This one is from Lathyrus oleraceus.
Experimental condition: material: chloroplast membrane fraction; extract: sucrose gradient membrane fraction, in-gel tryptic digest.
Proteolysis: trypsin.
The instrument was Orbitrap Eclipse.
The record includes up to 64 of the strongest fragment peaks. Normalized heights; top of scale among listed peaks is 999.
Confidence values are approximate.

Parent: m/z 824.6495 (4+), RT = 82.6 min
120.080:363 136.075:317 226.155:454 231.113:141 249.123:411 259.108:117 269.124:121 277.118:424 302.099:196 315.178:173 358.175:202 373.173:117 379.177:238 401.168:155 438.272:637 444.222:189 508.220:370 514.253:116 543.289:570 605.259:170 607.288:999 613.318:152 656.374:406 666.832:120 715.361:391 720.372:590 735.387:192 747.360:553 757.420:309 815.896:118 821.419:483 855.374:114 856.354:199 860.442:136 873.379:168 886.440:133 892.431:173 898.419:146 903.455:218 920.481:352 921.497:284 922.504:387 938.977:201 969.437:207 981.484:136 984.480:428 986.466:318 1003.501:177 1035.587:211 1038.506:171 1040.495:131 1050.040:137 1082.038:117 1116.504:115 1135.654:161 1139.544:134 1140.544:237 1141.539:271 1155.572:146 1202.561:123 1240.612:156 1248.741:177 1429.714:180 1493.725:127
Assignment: EFVDNPNGLFSAQASPKPPPAM[Oxidation]YTIVEGM[Oxidation]R - 99%
Modifications: oxidation on M22 and oxidation on M29 | Theoretical neutral mass: 3294.5689 Da | Precursor error: -0.0 ppm | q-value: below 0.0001 | Precursor neutral mass: 3294.569 Da
Ion assignments: 379.177: y3; 508.220: y4; 607.288: y5; 720.372: y6; 821.419: y7; 984.480: y8; 1202.561: y10; 1493.725: y13; 747.360: y13²⁺; 903.455: y16²⁺; 938.977: y17²⁺; 1038.506: y19²⁺; 1082.038: y20²⁺; 1155.572: y21²⁺; 1240.612: y23²⁺; 277.118: b2; 605.259: b5; 873.379: b8; 986.466: b9; 315.178: y3-CH4SO; 444.222: y4-CH4SO; 543.289: y5-CH4SO; 656.374: y6-CH4SO; 757.420: y7-CH4SO; 920.481: y8-CH4SO; 1429.714: y13-CH4SO; 715.361: y13-CH4SO²⁺; 1050.040: y20-CH4SO²⁺; 259.108: b2-H2O; 358.175: b3-H2O; 855.374: b8-H2O; 856.354: b8-NH3; 969.437: b9-NH3; 1116.504: b10-NH3; 249.123: a2; 226.155: internal PK; 269.124: internal PNG; 120.080: F immonium; 136.075: Y immonium